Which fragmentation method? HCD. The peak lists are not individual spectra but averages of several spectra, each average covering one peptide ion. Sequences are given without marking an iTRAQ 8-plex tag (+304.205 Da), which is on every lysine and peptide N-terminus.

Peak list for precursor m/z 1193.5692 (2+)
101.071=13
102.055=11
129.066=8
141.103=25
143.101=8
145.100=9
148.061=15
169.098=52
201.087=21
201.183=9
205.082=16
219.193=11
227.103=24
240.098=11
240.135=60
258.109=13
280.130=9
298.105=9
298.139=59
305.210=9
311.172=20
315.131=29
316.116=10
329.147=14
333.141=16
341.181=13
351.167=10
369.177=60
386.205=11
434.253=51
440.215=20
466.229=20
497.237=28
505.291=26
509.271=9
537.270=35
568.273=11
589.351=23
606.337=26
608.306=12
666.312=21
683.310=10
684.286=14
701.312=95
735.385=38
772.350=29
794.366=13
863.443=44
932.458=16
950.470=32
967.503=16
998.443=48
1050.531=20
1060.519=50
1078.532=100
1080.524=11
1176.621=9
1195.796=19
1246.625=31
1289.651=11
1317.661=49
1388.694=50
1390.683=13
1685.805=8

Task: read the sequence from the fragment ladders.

The precursor ion (m/z 1193.5692, charge 2+) has a neutral mass of 2385.124 Da.

We read the y series from the C-terminus, starting from water plus a proton (19.018):
y1 148.061: +129.043 = E
y2 205.082: +57.021 = G
y3 333.141: +128.059 = Q
y(n) 701.312: +368.171 = a stretch of undetermined residues
y(n) 772.350: +71.038 = A
y(n) 998.443: +226.093 = possibly E + P (order not shown)
Final y -> MH+: 1387.69 = a stretch of undetermined residues

We read the b series from the N-terminus, starting from a proton (1.007):
b1 434.253: +433.246 = E with the terminal +304.21
b2 505.291: +71.038 = A
b3 606.337: +101.046 = T
b4 735.385: +129.048 = E
b5 863.443: +128.058 = Q
b6 950.470: +87.027 = S
b7 1078.532: +128.062 = Q
b9 1246.625: +168.093 = possibly A + P (order not shown)
b10 1317.661: +71.036 = A
b11 1388.694: +71.033 = A

What the steps support is EATEQSQ[168.093 Da]AA[226.093 Da]A[368.171 Da]QGE; they leave the rest open.

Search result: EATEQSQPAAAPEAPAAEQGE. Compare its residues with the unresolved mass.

Gap 168.093 -> PA (168.090)
Gap 226.093 -> PE (226.095)
Gap 368.171 -> PAAE (368.170)
The peptide's calculated mass is 2385.124 Da.

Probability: 99%
Peak annotations: {"148.061": "y1 +E", "205.082": "y2 +G", "333.141": "y3 +Q", "701.312": "y7", "772.350": "y8 +A", "998.443": "y10 +PE", "434.253": "b1 +E", "505.291": "b2 +A", "606.337": "b3 +T", "735.385": "b4 +E", "863.443": "b5 +Q", "950.470": "b6 +S", "1078.532": "b7 +Q", "1246.625": "b9 +PA", "1317.661": "b10 +A", "1388.694": "b11 +A", "315.131": "y3-H2O", "316.116": "y3-NH3", "683.310": "y7-H2O", "684.286": "y7-NH3", "932.458": "b6-H2O", "1060.519": "b7-H2O", "1050.531": "a7", "1289.651": "a10", "141.103": "internal PA-CO", "169.098": "internal PA", "201.087": "internal EA", "227.103": "internal PE", "240.098": "internal EQ-H2O", "240.135": "internal PAA", "258.109": "internal EQ", "280.130": "internal APE-H2O", "298.139": "internal APE", "311.172": "internal PAAA", "329.147": "internal AEQ", "369.177": "internal AAPE", "466.229": "internal PEAPA", "497.237": "internal PAAEQ", "537.270": "internal PAAAPE", "101.071": "Imm-Q", "102.055": "Imm-E", "305.210": "whole tag"}